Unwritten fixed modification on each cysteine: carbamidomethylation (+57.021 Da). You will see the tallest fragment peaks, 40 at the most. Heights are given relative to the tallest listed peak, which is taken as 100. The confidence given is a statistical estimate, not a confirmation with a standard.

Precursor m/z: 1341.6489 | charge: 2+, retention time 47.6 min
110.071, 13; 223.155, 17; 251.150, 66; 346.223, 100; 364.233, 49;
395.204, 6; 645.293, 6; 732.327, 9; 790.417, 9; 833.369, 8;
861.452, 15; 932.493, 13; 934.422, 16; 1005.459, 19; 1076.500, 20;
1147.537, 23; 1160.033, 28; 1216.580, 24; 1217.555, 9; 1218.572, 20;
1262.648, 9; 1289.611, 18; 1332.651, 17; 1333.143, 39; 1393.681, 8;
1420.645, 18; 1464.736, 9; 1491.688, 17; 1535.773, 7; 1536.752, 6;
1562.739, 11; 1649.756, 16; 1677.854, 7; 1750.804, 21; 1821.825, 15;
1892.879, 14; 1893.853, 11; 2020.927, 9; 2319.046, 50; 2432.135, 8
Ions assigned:
395.204  y3+ +YGR
645.293  y5+ +SY
732.327  y6+ +S
833.369  y7+ +T
934.422  y8+ +T
1005.459  y9+ +A
1076.500  y10+ +A
1147.537  y11+ +A
1218.572  y12+ +A
1289.611  y13+ +A
1420.645  y14+ +M
1491.688  y15+ +A
1562.739  y16+ +A
1649.756  y17+ +S
1750.804  y18+ +T
1821.825  y19+ +A
1892.879  y20+ +A
2020.927  y22+ +GA
2319.046  y25+ +PNS
1160.033  y25++
2432.135  y26+ +L
1216.580  y26++
251.150  b2+ +HL
364.233  b3+ +L
790.417  b8+
861.452  b9+ +A
932.493  b10+ +A
1262.648  b14+
1393.681  b15+ +M
1464.736  b16+ +A
1535.773  b17+ +A
1677.854  b19+ +AA
346.223  b3-H2O+
1217.555  b26-NH3++
223.155  a2+
1332.651  p-H2O++
1333.143  p-NH3++
110.071  immonium H
Best hit: HLLPNSGAAATSAAMAAAAATTSSYYGR [0.99]
Chemical formula: C114H180N34O39S
Monoisotopic mass: 2681.2868 Da
Mass error: -1.3 ppm
Bonds covered: 20 of 27
Taxon: Homo sapiens
Neutral mass: 2681.283 Da
Stretches of unproven order: H1-L2, P4-S6, G7-A8, S24-Y25, Y26-R28

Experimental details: The analysed material came from Homo sapiens. The digestion used trypsin. The peptide ions were fragmented by HCD.